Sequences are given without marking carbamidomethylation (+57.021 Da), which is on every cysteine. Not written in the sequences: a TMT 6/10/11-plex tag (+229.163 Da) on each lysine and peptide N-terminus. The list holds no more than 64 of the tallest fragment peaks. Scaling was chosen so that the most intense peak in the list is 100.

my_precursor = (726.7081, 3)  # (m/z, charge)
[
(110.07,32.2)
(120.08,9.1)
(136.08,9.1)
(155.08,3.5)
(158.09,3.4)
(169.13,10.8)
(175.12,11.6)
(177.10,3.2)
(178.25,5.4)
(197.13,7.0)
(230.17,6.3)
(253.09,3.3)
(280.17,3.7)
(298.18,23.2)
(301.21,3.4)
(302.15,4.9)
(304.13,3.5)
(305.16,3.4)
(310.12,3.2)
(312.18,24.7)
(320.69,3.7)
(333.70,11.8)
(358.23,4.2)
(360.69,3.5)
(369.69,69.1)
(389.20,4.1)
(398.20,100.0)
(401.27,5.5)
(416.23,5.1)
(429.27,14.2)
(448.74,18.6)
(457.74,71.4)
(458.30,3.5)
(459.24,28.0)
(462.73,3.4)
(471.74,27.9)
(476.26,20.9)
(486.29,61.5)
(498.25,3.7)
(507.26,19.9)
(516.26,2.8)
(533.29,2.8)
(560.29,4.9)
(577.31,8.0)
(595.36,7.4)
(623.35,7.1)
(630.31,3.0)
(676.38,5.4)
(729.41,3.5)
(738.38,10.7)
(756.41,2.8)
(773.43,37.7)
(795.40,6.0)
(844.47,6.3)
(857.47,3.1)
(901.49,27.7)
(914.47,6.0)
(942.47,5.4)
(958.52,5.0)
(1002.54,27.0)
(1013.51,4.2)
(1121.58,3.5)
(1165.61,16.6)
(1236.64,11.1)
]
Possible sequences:
1. AGAGHDGFAYTGAPVTPGFR (prob. 0.99)
Modified residues: only the fixed ones
Molecular formula: C96[13C]4H145N26[15N]O28
Monoisotopic mass: 2177.0857 Da
Precursor mass error: +7.7 ppm
Cleavages seen: 17 of 19
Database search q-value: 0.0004
Protein match: methylaspartate ammonia-lyase (Dhaf_4400, B8FVK3)
Location: 25-44
Neutral mass: 2177.102 Da
Labelled peaks:
110.07  imm(H)
120.08  imm(F)
136.08  imm(Y)
155.08  internal PG
158.09  y1-NH3
169.13  internal PV-CO
175.12  y1
197.13  internal PV
230.17  cleaved tag
253.09  internal HD
280.17  internal PVT-H2O
298.18  internal PVT
301.21  b1
302.15  internal PGF
305.16  y2-NH3
310.12  internal GHD
312.18  b5 2+
358.23  b2
360.69  b6-H2O 2+
369.69  b6 2+
389.20  b7-H2O 2+
398.20  b7 2+
401.27  a3
429.27  b3
458.30  a4
459.24  y4-NH3
462.73  b8-H2O 2+
471.74  b8 2+
476.26  y4
486.29  b4
498.25  b9-H2O 2+
507.26  b9 2+
560.29  y5-NH3
577.31  y5
595.36  a5
623.35  b5
630.31  b11-H2O 2+
676.38  y6
738.38  b6
756.41  y7-NH3
773.43  y7
795.40  b7
844.47  y8
901.49  y9
914.47  a8
942.47  b8
1002.54  y10
1013.51  b9
1165.61  y11
1236.64  y12

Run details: The sample originates from Desulfitobacterium hafniense DCB-2. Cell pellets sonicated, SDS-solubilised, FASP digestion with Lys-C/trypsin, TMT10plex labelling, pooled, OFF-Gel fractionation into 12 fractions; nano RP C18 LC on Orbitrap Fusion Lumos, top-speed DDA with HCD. Recorded for this sample: strain: DCB-2; material: cells; extract: OFF-Gel peptide fraction; fraction: 09. The peptides come from proteins digested with trypsin. Note that the data were acquired on Orbitrap Fusion Lumos with HCD fragmentation.